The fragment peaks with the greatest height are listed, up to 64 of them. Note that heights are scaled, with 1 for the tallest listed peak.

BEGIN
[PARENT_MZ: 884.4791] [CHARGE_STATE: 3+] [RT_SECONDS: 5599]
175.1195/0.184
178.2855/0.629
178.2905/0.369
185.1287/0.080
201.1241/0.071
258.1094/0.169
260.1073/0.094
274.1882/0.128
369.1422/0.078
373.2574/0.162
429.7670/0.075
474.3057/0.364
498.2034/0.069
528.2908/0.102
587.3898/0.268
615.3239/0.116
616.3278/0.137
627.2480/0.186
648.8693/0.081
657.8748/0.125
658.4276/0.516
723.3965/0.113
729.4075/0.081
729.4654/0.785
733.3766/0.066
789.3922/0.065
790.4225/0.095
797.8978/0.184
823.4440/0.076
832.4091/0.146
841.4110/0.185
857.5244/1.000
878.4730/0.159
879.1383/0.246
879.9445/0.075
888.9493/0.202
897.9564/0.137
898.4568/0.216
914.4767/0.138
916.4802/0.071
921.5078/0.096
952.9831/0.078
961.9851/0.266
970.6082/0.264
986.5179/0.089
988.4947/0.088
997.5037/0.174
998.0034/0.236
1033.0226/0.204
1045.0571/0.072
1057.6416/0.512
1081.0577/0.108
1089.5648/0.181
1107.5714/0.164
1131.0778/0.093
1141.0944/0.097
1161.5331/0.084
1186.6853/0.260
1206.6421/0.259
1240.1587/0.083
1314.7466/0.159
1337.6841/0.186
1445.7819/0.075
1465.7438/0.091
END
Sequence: GKLTYTGSLGEVMQESIQAALTVVR
Certainty: 0.99
Competing matches: none
Chemical formula: C115H195N31O38S
Monoisotopic mass: 2650.4000 Da
Mass error: +5.8 ppm
Intensity explained: 75%
Cleavages seen: 16 of 24
Source protein: Lon protease (lon, P0A9M0)
Protein positions: 622-646
Protein's organism: Escherichia coli
Precursor neutral mass: 2650.415 Da
Order taken from the database: G1-Y5, T6-L9, G10-E11
Marked peaks:
ion	m/z
y1	175.1195
int. AL	185.1287
int. SL	201.1241
int. QE	258.1094
int. MQ	260.1073
y2	274.1882
y3	373.2574
y4	474.3057
y5	587.3898
y12-H2O^2	648.8693
y12^2	657.8748
y6	658.4276
y13^2	723.3965
y7	729.4654
b14^2	733.3766
b15^2	797.8978
b16-H2O^2	832.4091
b16^2	841.4110
y8	857.5244
precursor-H2O^3	878.4730
b17-H2O^2	888.9493
b17^2	897.9564
b17^2 M+1	898.4568
b9	921.5078
b18-H2O^2	952.9831
b18^2	961.9851
y9	970.6082
b19-H2O^2	988.4947
b19^2	997.5037
b19^2 M+1	998.0034
b20^2	1033.0226
y20^2	1045.0571
y10	1057.6416
b21-NH3^2	1081.0577
b21^2	1089.5648
b11	1107.5714
b22-H2O^2	1131.0778
y11	1186.6853
b12	1206.6421
y12	1314.7466
b13	1337.6841
y13	1445.7819
b14	1465.7438

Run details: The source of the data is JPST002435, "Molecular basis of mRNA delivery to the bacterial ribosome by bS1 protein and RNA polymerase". The specimen is from Escherichia coli. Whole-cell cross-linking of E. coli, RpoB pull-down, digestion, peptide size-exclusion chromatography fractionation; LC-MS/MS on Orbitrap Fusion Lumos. Sample conditions: fraction: peptide SEC fraction 7. Protein cleavage by trypsin. Note that the data were acquired on Orbitrap Fusion Lumos with HCD fragmentation.